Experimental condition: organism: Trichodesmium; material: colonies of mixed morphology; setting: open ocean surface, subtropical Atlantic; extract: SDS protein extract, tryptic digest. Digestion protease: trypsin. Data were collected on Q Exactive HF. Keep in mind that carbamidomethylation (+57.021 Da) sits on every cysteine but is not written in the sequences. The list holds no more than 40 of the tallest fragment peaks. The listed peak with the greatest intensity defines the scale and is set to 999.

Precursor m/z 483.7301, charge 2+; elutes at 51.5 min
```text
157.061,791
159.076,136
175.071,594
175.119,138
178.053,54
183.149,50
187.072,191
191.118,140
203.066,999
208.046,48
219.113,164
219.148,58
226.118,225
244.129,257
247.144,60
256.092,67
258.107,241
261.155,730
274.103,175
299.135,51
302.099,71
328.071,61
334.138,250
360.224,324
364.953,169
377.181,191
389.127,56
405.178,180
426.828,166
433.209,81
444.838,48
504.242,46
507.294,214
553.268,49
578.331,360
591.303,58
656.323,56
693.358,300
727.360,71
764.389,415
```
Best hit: SDADAFVNK (very high)
Mods: none
Theoretical neutral mass: 965.4454 Da
Share of listed intensity explained: 73%
Backbone bonds with an ion: 6 of 8
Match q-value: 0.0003
Measured neutral mass: 965.446 Da
Residues the ladder does not order: S1-D2, N8-K9
Labelled peaks:
| m/z | ion |
|---|---|
| 203.07 | b2 |
| 261.16 | y2 |
| 175.07 | a2 |
| 764.39 | y7 |
| 578.33 | y5 |
| 360.22 | y3 |
| 693.36 | y6 |
| 244.13 | y2-NH3 |
| 334.14 | DAF internal |
| 258.11 | ADA internal |
| 507.29 | y4 |
| 187.07 | DA internal |
| 405.18 | ADAF internal |
| 274.10 | b3 |
| 219.11 | AF internal |
| 191.12 | AF-CO internal |
| 159.08 | DA-CO internal |
| 433.21 | DAFV internal |
| 302.10 | DAD internal |
| 256.09 | b3-H2O |
| 247.14 | FV internal |
| 219.15 | FV-CO internal |
| 389.13 | b4 |